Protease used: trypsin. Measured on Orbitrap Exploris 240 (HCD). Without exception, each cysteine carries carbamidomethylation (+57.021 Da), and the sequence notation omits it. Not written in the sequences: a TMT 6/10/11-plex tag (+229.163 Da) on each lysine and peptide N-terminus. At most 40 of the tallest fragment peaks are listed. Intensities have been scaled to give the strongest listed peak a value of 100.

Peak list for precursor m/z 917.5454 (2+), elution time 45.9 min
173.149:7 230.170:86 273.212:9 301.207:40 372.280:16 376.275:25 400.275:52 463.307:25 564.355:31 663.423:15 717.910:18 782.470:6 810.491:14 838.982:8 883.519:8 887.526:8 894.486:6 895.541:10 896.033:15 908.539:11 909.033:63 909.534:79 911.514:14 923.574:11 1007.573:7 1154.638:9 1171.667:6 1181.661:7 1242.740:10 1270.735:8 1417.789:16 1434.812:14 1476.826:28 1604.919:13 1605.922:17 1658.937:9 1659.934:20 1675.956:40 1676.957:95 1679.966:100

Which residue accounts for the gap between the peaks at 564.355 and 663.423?
The residue matching the gap of 99.068 is valine (V), residue mass 99.068.

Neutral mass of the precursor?
The calculation (m/z − 1.00728) × 2 returns 1833.076 Da.

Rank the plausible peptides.
AVPREELFVTSK
Estimated confidence: 0.99
Other possibilities: none

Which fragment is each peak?
376.275 [y1+], 463.307 [y2+], 564.355 [y3+], 663.423 [y4+], 810.491 [y5+], 923.574 [y6+], 1181.661 [y8+], 1434.812 [y10+], 717.910 [y10++], 301.207 [b1+], 400.275 [b2+], 782.470 [b5+], 911.514 [b6+], 1171.667 [b8+], 1270.735 [b9+], 1417.789 [y10-NH3+], 894.486 [b6-NH3+], 1007.573 [b7-NH3+], 1154.638 [b8-NH3+], 273.212 [a1+], 372.280 [a2+], 883.519 [a6+], 1242.740 [a9+], 908.539 [prec-H2O++], 909.033 [prec-NH3++], 230.170 [whole tag], 909.534 [prec-NH3++ isotope]

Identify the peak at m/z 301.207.
The peak at m/z 301.207 comes from b1+, that is, the first residue (A), charge 1+.

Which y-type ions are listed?
y1, y2, y3, y4, y5, y6, y8 and y10.

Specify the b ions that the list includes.
b1, b2, b5, b6, b8 and b9.